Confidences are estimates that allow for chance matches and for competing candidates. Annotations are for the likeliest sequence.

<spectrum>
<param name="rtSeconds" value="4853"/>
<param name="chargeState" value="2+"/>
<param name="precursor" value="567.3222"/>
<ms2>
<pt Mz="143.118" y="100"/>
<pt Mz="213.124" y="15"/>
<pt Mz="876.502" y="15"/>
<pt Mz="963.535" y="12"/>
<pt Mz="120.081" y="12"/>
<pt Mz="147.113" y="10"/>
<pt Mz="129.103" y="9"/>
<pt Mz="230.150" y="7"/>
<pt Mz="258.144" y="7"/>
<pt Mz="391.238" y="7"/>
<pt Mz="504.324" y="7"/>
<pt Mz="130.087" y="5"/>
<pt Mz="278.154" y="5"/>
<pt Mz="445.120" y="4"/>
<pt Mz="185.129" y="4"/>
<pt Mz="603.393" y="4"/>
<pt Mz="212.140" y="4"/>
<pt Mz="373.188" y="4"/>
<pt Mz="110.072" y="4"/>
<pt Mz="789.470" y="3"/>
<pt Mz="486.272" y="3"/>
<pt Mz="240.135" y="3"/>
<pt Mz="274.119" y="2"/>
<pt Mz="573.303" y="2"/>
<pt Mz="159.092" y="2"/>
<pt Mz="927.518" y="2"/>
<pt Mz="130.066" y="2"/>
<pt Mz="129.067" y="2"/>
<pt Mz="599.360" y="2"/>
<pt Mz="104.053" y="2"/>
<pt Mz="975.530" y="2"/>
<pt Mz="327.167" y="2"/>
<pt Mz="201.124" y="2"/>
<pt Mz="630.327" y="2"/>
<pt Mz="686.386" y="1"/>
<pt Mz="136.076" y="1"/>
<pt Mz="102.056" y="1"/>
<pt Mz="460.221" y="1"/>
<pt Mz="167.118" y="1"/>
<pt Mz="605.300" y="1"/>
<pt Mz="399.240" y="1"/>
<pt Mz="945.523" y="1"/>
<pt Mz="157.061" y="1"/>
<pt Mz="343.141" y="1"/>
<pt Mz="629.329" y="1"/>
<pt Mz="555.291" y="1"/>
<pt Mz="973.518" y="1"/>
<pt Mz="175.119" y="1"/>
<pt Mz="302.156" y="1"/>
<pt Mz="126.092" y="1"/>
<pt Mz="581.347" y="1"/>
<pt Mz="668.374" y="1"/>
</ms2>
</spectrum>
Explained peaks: 104.053 = imm(M), 129.103 = y1-H2O, 130.087 = y1-NH3, 143.118 = a1, 147.113 = y1, 159.092 = imm(W), 230.150 = a2, 240.135 = b2-H2O, 258.144 = b2, 274.119 = SW internal, 278.154 = y2, 327.167 = b3-H2O, 373.188 = SWV internal, 391.238 = y3, 399.240 = WVL internal, 460.221 = SSWV internal, 486.272 = SWVL internal, 504.324 = y4, 603.393 = y5, 630.327 = b5, 789.470 = y6, 876.502 = y7, 945.523 = y8-H2O, 963.535 = y8
Proposed sequence: [+57.0215]-LSSWVLLMK, probability 0.85 or something unlisted, probability 0.15
Calculated mass: 1132.6315 Da | Error: -1.4 ppm | Source protein: Alpha-1-antitrypsin (SERPINA1, P01009)

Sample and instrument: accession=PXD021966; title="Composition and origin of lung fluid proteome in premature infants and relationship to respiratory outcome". Derived from Homo sapiens. Conditions of this sample: material: blood plasma; clinical group: intubated premature infant with lung injury. The peptides come from proteins digested with trypsin. Fragmentation was carried out by HCD, with Q Exactive as the instrument.